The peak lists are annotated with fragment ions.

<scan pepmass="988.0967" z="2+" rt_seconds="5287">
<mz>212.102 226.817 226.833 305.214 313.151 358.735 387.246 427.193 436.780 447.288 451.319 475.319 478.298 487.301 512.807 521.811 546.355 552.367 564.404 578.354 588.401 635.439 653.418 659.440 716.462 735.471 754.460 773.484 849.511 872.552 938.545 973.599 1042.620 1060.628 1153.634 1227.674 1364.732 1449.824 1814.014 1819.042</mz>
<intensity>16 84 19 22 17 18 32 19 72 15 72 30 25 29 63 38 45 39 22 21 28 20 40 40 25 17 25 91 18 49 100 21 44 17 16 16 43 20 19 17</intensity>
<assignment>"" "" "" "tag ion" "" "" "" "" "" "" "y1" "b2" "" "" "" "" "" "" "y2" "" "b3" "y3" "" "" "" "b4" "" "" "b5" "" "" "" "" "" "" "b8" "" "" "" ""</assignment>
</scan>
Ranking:
* (tmtpro)-GLLFNYSQLALK(tmtpro) (confidence 99%)
Modified residues: a TMTpro tag on the N-terminus and a TMTpro tag on K12 | Molecular formula: C81[13C]14H153N17[15N]4O23 | Mass error: -0.5 ppm | Share of listed intensity explained: 18% | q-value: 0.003 | Protein: Uncharacterized protein (Bd0790, Q6MPQ7) | Taxon: Bdellovibrio bacteriovorus | Precursor neutral mass: 1974.179 Da | Termini: one end was not made by the enzyme | Order not fixed by the main ion series: G1-L2, Y6-Q8

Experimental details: Cleavage enzyme: trypsin. The mass spectrometer used for acquisition was Orbitrap Fusion Lumos.